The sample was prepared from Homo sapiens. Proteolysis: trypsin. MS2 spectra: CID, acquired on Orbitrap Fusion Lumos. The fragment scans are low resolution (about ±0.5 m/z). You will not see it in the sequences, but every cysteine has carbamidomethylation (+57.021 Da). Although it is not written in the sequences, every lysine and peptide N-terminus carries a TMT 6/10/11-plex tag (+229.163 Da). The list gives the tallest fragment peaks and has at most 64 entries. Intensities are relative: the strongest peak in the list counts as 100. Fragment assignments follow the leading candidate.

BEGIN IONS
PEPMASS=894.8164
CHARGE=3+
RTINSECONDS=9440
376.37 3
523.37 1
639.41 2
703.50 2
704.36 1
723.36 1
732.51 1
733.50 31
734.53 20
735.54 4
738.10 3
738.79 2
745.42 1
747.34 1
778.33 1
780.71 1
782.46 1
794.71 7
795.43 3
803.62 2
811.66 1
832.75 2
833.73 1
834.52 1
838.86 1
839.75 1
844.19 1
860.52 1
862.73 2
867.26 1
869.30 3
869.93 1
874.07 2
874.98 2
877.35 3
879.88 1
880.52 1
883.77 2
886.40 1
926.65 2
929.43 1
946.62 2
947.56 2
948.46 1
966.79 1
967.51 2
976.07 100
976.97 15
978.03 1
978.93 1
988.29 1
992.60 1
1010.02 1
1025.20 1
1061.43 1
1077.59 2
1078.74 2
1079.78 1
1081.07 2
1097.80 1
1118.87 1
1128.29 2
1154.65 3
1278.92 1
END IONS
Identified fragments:
mz,ion
376.37,y1 +K
733.50,y4 +PLF
946.62,y6 +NV
1077.59,y7 +M
803.62,b12(2+)
869.30,b13(2+) +M
738.10,b11-18(2+)
794.71,b12-18(2+)
Shortlist:
1) ENFGPFQNLESLMNVPLFK (confidence 90%)
Share of listed intensity explained: 20% | Bonds covered: 4 of 18 | Protein: Transcription elongation factor, mitochondrial (TEFM, Q96QE5) | Residues: 104-122 | Protein's organism: Homo sapiens | Neutral mass: 2681.427 Da | Residues whose order the peaks leave open: E1-L12, N14-V15, P16-F18